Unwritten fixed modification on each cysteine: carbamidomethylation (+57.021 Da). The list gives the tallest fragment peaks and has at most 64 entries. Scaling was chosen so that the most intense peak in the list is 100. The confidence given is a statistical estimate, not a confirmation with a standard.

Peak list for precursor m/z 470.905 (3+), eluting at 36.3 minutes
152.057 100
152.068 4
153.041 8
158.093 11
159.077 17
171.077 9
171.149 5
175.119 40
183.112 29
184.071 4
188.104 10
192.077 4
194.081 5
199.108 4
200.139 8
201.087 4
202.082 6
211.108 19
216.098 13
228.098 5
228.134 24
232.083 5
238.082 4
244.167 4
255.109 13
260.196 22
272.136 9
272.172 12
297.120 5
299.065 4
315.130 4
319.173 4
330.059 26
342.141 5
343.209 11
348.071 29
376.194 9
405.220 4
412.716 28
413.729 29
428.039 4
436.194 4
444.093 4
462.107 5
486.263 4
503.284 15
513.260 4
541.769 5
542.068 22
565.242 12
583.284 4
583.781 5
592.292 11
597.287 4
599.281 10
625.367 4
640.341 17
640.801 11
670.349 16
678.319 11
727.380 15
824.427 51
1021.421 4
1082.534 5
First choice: LNTGSNPSHNELK
Probability: 0.99
Molecular formula: C58H95N19O22 | Explained intensity: 34% | Backbone bonds with an ion: 8 of 12 | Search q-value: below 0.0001 | Taxon: Ruegeria pomeroyi | Order not fixed by the main ion series: L1-N2, S5-N6, N10-E11, L12-K13
Assignments: y2 at 260.196, y4 at 503.284, y5 at 640.341, y6 at 727.380, y7 at 824.427, y7++ at 412.716, y9++ at 513.260, y10 at 1082.534, y10++ at 541.769, y11++ at 592.292, b2 at 228.134, y4-NH3 at 486.263, y11-H2O++ at 583.284, y11-NH3++ at 583.781, y12-NH3++ at 640.801, b2-NH3 at 211.108, a2 at 200.139, int NPSH at 436.194, int PSHNE at 565.242, int PSHNEL at 678.319

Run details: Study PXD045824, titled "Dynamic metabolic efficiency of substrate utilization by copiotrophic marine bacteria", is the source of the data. Species listed for the study: Alteromonas macleodii and Ruegeria pomeroyi DSS-3. Recorded for this sample: strain: DSS-3; material: cells; medium: glucose + acetate. The peptides come from proteins digested with trypsin. Acquisition instrument: Orbitrap Fusion.